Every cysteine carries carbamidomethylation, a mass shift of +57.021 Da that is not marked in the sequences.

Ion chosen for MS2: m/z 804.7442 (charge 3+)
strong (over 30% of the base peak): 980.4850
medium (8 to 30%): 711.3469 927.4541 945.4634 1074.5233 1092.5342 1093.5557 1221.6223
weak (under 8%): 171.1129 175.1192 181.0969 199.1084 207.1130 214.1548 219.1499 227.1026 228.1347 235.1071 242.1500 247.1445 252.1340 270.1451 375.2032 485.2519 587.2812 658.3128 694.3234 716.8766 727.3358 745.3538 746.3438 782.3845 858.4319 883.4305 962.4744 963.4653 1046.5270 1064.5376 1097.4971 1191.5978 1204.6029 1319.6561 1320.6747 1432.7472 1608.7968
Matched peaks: 175.1192 [y1 +R], 485.2519 [y3 +YF], 711.3469 [y5 +PE], 782.3845 [y6 +A], 883.4305 [y7 +T], 980.4850 [y8 +P], 1221.6223 [y10 +QL], 587.2812 [b6], 658.3128 [b7 +A], 745.3538 [b8 +S], 858.4319 [b9 +L], 945.4634 [b10 +S], 1092.5342 [b11 +F], 1191.5978 [b12 +V], 1319.6561 [b13 +Q], 1432.7472 [b14 +L], 716.8766 [b14++], 694.3234 [y5-NH3], 962.4744 [y8-H2O], 963.4653 [y8-NH3], 1204.6029 [y10-NH3], 727.3358 [b8-H2O], 927.4541 [b10-H2O], 1074.5233 [b11-H2O], 1064.5376 [a11], 171.1129 [int. PT-CO], 181.0969 [int. PT-H2O], 199.1084 [int. PT], 207.1130 [int. SF-CO], 214.1548 [int. QL-CO], 219.1499 [int. FV-CO], 227.1026 [int. PE], 228.1347 [int. VQ], 235.1071 [int. SF], 242.1500 [int. QL], 247.1445 [int. FV], 252.1340 [int. PTA-H2O], 270.1451 [int. PTA], 375.2032 [int. FVQ]
Leading candidate: KGQASDASLSFVQLPTAPEYFR
Probability: 0.99
Alternatives: none
Elemental formula: C109H166N28O34; Calculated mass: 2411.2121 Da; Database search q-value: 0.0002; Precursor neutral mass: 2411.211 Da; Cleavage: one end was not made by the enzyme

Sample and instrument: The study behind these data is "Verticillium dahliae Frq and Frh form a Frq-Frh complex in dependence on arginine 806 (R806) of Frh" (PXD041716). organism=Verticillium dahliae JR2. Sample conditions: strain: JR2; material: mycelium; medium: simulated xylem medium; time: 2 days; extract: GFP pull-down eluate. Cleaved with trypsin. Tandem mass spectra were obtained on Q Exactive HF. Charge deconvolution was applied to those fragments whose charge was readable.